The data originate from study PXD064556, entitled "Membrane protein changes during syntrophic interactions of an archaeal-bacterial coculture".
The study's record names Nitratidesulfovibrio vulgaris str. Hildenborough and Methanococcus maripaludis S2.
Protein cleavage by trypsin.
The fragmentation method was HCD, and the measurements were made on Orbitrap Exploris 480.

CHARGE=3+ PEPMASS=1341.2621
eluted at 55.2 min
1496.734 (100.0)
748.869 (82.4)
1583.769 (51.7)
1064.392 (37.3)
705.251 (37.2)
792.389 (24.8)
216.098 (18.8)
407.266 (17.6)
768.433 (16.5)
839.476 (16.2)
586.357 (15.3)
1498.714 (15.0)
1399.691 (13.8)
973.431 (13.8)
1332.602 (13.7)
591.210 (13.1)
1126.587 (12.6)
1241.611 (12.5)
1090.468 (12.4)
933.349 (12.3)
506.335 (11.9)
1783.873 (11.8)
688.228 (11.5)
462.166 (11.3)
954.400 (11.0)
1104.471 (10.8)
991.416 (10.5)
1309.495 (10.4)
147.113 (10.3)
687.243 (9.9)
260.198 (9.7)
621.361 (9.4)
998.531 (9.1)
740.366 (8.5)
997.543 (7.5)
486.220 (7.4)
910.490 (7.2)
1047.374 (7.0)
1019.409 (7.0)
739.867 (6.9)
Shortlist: {"SQMDENPMMGGMLEDQLEMASLSPGTDESAAFDVFLK": 0.55, "AQM[+15.9949]DENPMMGGMLEDQLEMASLSPGTDESAAFDVFLK": 0.40}
Measured neutral mass: 4020.764 Da
Annotated peaks for the first candidate: y1 at 147.113, b2 at 216.098, y2 at 260.198, y3 at 407.266, b4 at 462.166, int(LEDQ) at 486.220, y4 at 506.335, b5 at 591.210, y5 at 621.361, b6-H2O at 687.243, b6-NH3 at 688.228, b6 at 705.251, y14-H2O²⁺ at 739.867, y14-NH3²⁺ at 740.366, y14²⁺ at 748.869, y6 at 768.433, y15²⁺ at 792.389, y7 at 839.476, b8 at 933.349, y9 at 997.543, b9-NH3 at 1047.374, b9 at 1064.392, y10 at 1126.587, y11 at 1241.611, y13 at 1399.691, y14 at 1496.734, y15 at 1583.769, y17 at 1783.873